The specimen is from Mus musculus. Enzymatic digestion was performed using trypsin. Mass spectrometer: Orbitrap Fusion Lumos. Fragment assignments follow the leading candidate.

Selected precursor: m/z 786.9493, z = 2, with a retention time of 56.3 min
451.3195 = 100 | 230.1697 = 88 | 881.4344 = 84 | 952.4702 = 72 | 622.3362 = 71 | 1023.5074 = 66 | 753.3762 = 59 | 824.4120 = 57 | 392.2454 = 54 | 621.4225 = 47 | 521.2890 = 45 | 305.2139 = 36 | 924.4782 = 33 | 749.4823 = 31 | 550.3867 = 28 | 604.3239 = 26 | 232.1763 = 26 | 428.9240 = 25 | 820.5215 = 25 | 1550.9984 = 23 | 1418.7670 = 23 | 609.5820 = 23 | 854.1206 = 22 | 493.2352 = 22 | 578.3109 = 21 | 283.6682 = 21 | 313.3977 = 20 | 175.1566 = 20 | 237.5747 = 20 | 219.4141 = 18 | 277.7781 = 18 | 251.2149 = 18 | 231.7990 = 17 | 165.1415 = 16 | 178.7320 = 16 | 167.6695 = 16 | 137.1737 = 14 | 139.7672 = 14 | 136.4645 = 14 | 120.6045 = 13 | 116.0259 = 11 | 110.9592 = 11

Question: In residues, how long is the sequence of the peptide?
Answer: The peptide has 10 residues.

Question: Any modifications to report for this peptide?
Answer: Yes. To report: a TMTpro tag on the N-terminus and a TMTpro tag on K10.

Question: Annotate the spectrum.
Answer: {"451.3195": "y1 +K[TMTpro]", "550.3867": "y2 +V", "621.4225": "y3 +A", "749.4823": "y5 +GA", "820.5215": "y6 +A", "392.2454": "b1 +[TMTpro]-S", "521.2890": "b2 +E", "622.3362": "b3 +T", "753.3762": "b4 +M", "824.4120": "b5 +A", "881.4344": "b6 +G", "952.4702": "b7 +A", "1023.5074": "b8 +A", "604.3239": "b3-H2O", "924.4782": "a7", "305.2139": "intact tag"}

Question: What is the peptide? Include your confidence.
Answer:
1. [TMTpro]-SETMAGAAVK[TMTpro], secure

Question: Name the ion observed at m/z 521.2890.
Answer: m/z 521.2890 is b2: the first 2 residues (SE), charge 1+.

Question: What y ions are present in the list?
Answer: y1, y2, y3, y5 and y6.

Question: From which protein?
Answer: NAD(P)H-hydrate epimerase (Naxe, Q8K4Z3), residues 43 to 52.